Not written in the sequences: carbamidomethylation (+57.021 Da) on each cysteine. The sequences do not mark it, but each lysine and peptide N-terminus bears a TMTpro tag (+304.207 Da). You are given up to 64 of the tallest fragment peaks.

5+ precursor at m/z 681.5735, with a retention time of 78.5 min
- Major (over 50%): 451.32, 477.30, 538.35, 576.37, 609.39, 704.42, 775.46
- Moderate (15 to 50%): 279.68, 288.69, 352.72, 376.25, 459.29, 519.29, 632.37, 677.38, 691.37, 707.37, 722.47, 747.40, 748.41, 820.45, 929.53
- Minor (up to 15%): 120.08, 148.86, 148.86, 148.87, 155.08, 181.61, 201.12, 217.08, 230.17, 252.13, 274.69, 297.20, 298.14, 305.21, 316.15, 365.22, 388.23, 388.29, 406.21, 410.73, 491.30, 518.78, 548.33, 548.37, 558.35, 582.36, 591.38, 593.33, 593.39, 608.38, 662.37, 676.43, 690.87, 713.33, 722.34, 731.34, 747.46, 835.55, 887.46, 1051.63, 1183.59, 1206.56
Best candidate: ATVQAPGPPGLLDGTADDATTVDTLLASK - highly likely, 90%
PTMs: only the fixed ones | Formula: C136[13C]14H249N33[15N]4O51 | Error: -2.0 ppm | Share of listed intensity explained: 66% | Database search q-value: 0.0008 | Protein: Integrator complex assembly factor BRAT1 (BRAT1, Q6PJG6) | Protein positions: 330-358 | Measured neutral mass: 3402.831 Da
Labelled peaks:
y1 451.32
y2 538.35
y3 609.39
y4 722.47
y5 835.55
y7 1051.63
b1 376.25
b2 477.30
b3 576.37
b4 704.42
b5 775.46
b7 929.53
y3-H2O 591.38
b2-H2O 459.29
b3-H2O 558.35
a3 548.37
a4 676.43
a5 747.46
int PG 155.08
int TV 201.12
int DT 217.08
int PGP 252.13
int TVD-H2O 298.14
int TVD 316.15
int PPGL 365.22
int PGPPG 406.21
int PGPPGL 519.29
int PPGLLD 593.33
intact tag 305.21

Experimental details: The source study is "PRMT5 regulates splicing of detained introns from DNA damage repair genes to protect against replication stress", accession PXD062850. Taxonomy: Homo sapiens. Sample details: material: Merkel cell carcinoma cells. Proteolysis: trypsin. Fragmentation was carried out by HCD, with Orbitrap Eclipse as the instrument.